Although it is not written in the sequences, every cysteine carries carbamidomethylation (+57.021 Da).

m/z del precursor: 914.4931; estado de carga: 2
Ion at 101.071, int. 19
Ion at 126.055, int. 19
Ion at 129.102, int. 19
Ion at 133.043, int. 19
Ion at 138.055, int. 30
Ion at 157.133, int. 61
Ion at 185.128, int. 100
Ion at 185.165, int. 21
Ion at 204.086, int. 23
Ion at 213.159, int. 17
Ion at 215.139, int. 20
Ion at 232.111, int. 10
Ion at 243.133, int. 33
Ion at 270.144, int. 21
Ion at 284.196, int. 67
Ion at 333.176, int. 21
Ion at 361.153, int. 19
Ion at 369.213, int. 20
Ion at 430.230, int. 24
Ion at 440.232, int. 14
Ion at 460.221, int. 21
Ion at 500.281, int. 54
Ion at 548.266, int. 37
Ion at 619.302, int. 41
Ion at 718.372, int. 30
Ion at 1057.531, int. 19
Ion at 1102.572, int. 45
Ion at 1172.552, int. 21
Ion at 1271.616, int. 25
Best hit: AIVLNQSPSSIVASQGEK (good)
Molecular formula: C78H134N22O28 | Calculated monoisotopic mass: 1826.9738 Da | Matched intensity: 55% | From protein: Ig-like domain-containing protein (A0ABK0M4U1) | Organism: Rattus norvegicus | Residues the ladder does not order: A1-I2, L4-S7, P8-I11, S14-Q15, G16-K18
Interpreted peaks: 101.071 is immonium Q | 129.102 is y1-H2O | 157.133 is a2 | 185.128 is b2 | 185.165 is internal-IV-CO | 213.159 is internal-IV | 284.196 is b3 | 333.176 is y3 | 548.266 is y5 | 619.302 is y6 | 718.372 is y7 | 1102.572 is y11

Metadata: Source organism: Rattus norvegicus. Sample details: method: nanoLC-MS/MS, data-dependent acquisition, label-free. The digesting enzyme was trypsin.